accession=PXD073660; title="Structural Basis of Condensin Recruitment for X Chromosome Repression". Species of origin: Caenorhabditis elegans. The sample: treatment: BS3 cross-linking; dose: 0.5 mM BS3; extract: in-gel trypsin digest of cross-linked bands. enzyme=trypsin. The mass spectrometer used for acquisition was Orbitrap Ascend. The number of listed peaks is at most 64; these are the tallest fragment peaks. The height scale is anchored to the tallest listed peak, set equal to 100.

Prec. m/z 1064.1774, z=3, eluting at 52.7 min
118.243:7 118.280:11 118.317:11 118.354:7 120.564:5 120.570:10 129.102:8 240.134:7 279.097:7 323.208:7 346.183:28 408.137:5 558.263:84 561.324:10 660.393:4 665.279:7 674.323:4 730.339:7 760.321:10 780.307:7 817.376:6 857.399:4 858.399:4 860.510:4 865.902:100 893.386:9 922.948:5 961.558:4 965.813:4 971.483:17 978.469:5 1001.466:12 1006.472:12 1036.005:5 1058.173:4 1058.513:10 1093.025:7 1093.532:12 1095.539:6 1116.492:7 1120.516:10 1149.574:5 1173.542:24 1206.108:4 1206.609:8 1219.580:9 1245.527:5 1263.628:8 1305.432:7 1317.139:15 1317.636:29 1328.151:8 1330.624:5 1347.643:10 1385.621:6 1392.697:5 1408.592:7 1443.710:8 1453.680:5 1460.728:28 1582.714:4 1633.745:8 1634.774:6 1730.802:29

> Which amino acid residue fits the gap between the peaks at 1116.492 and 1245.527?
For a gap of 129.035, the match is glutamate (E), with residue mass 129.043.

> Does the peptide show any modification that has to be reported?
No.

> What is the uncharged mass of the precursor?
Using (m/z − 1.00728) × 3, the mass is 3189.510 Da.

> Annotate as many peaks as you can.
346.183 → y3 +GNR
558.263 → y5 +PD
760.321 → y7 +SD
1001.466 → y9 +QI
1116.492 → y10 +D
1245.527 → y11 +E
1408.592 → y12 +Y
1633.745 → y14 +PK
817.376 → y14++
1730.802 → y15 +P
865.902 → y15++
1036.005 → y18++ +VQI
1093.025 → y19++ +N
1149.574 → y20++ +L
1206.108 → y21++ +L
1263.628 → y22++ +D
1328.151 → y23++ +E
971.483 → y25+++ +EK
279.097 → b2 +YD
408.137 → b3 +E
665.279 → b5 +KE
780.307 → b6 +D
893.386 → b7 +L
1006.472 → b8 +L
1120.516 → b9 +N
1219.580 → b10 +V
1347.643 → b11 +Q
674.323 → b11++
1460.728 → b12 +I
1095.539 → b18++
1317.139 → b22++
857.399 → y15-NH3++
1330.624 → b11-NH3
1443.710 → b12-NH3
1058.173 → p-H2O+++
1058.513 → p-NH3+++
323.208 → internal-PPK
730.339 → internal-PPKYED
1093.532 → y19++ iso1
1206.609 → y21++ iso1
1317.636 → b22++ iso1

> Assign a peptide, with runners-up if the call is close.
YDEKEDLLNVQIPPKYEDQISDPDGNR
ID confidence: 0.99